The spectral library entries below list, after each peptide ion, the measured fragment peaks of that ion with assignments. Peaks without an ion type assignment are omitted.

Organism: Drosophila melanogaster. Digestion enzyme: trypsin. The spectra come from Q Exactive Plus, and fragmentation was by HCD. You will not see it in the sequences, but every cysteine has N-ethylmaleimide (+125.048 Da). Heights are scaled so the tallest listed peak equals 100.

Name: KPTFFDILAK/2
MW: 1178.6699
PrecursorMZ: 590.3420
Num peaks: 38
84.08 100 imm K-NH3
86.10 22 imm L/I
101.11 12 a1
120.08 3 imm F
129.10 52 y1-H2O
130.09 13 y1-NH3
147.11 24 y1
171.11 5 internal PT-CO
199.11 6 internal PT
200.14 6 y2-H2O
201.12 2 y2-NH3
208.14 2 b2-H2O
209.13 7 b2-NH3
218.15 26 y2
226.16 23 b2
331.23 9 y3
444.32 17 y4
472.77 2 b8-H2O²⁺
474.27 2 b4
511.22 2 internal TFFD
517.29 2 b9²⁺
526.29 16 y9²⁺
581.34 19 precursor-H2O²⁺
581.83 27 precursor-NH3²⁺
608.27 10 internal PTFFD
706.41 8 y6
718.36 3 b6-H2O
719.34 2 b6-NH3
721.35 5 internal PTFFDI
736.37 11 b6
849.45 16 b7
853.48 12 y7
936.52 7 y8-H2O
944.53 2 b8-H2O
954.53 19 y8
962.53 11 b8
1033.57 9 b9
1051.58 42 y9
Posterior probability: 99%

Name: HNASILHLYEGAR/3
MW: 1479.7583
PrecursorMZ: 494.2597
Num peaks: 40
110.07 100 imm H
136.08 4 imm Y
158.09 3 y1-NH3
173.13 2 internal SI-CO
175.12 9 y1
186.09 2 internal NA
201.12 5 internal SI
223.16 4 internal LH-CO
235.08 3 b2-NH3
251.15 4 internal LH
252.11 8 b2
255.11 2 internal NAS-H2O
273.12 2 internal NAS
286.15 2 y3-NH3
303.18 9 y3
323.15 2 b3
387.21 27 b7²⁺
392.17 2 b4-H2O
410.18 4 b4
423.22 14 y7²⁺
432.22 10 y4
443.75 8 b8²⁺
479.76 2 y8²⁺
488.26 2 precursor-H2O³⁺
488.59 4 precursor-NH3³⁺
505.25 4 b5-H2O
523.26 7 b5
579.82 4 y10²⁺
595.28 37 y5
608.35 3 a6
615.34 7 y11²⁺
618.33 2 b6-H2O
619.32 2 b6-NH3
636.35 25 b6
672.35 7 y12²⁺
708.37 36 y6
745.42 2 a7
773.41 2 b7
845.43 15 y7
958.51 5 y8
Posterior probability: 99%

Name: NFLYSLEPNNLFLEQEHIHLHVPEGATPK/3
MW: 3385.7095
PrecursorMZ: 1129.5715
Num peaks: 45
234.12 23 a2
244.17 8 y2
262.12 36 b2
270.15 5 internal ATP
347.21 4 a3
357.19 4 b3-H2O
358.18 3 b3-NH3
375.20 60 b3
473.27 4 y5
538.27 8 b4
607.29 4 b5-H2O
625.30 5 b5
699.37 33 y7
720.38 6 b6-H2O
798.44 4 y8
839.43 3 a7
849.42 4 b7-H2O
850.41 3 b7-NH3
867.42 7 b7
911.47 6 y16²⁺
935.50 7 y9
947.45 6 b8-NH3
964.47 8 b8
968.01 3 y17²⁺
1041.55 5 y18²⁺
1042.55 5 y27³⁺
1048.58 3 y10
1089.56 3 y19-NH3²⁺
1123.91 3 precursor-NH3³⁺
1185.65 6 y11
1212.13 3 y21²⁺
1251.65 7 y22-H2O²⁺
1260.65 100 y22²⁺
1316.17 12 y23-H2O²⁺
1325.18 27 y23²⁺
1335.69 11 b22-H2O²⁺
1381.71 14 y24²⁺
1416.24 4 y25-H2O²⁺
1425.23 27 y25²⁺
1435.80 3 y13
1497.77 4 y26-H2O²⁺
1506.76 24 y26²⁺
1563.32 6 y27²⁺
1821.94 9 y16
2082.08 3 y18
Posterior probability: 99%